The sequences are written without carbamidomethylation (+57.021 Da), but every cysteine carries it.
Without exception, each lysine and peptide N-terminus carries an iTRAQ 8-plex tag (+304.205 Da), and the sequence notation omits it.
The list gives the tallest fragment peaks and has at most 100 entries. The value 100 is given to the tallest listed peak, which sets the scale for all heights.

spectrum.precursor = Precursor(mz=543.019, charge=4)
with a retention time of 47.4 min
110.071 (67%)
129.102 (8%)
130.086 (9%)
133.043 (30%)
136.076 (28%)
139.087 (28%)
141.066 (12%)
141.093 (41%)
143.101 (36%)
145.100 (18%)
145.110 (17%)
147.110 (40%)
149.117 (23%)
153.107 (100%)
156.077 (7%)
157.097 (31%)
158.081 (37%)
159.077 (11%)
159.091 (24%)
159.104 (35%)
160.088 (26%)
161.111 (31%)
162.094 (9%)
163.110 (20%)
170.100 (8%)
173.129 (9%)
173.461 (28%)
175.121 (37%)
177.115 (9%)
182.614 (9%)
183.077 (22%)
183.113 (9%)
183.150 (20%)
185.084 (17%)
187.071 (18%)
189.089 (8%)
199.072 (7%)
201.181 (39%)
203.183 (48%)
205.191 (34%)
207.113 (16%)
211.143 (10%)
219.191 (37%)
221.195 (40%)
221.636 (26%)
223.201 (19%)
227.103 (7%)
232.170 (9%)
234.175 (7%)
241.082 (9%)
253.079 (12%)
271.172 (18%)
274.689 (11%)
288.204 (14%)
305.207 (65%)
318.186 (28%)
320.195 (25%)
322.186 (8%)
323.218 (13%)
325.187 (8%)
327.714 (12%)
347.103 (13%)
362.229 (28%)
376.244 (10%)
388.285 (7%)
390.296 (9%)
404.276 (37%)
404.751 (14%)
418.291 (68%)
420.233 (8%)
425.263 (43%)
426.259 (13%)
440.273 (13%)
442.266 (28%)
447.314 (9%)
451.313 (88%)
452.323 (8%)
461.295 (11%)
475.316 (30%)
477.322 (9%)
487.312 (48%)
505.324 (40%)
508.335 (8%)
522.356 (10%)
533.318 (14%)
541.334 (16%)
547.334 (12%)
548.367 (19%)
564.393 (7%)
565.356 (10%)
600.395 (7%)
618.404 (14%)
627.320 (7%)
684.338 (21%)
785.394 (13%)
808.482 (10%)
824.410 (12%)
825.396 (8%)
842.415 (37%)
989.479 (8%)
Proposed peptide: LSLCGEESFGTGSDHIR
Chance of being right: 99%
Formula: C84[13C]7H145N26[15N]O32S; Theoretical neutral mass: 2168.0475 Da; Intensity explained: 24%; Bonds covered: 11 of 16; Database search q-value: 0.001; Precursor neutral mass: 2168.047 Da; Order not shown by the fragments: C4-S8, S13-D14
Fragment matches: 110.071 imm H; 133.043 imm C(cam); 175.121 y1; 271.172 y2-NH3; 288.204 y2; 347.103 int CGE; 390.296 a1; 418.291 b1; 425.263 y3; 487.312 b2-H2O; 505.324 b2; 600.395 b3-H2O; 618.404 b3; 627.320 y5; 684.338 y6; 785.394 y7; 824.410 y8-H2O; 825.396 y8-NH3; 842.415 y8; 989.479 y9

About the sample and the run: Species of origin: Sus scrofa domesticus. Protease: trypsin. Acquired on Orbitrap Fusion with HCD.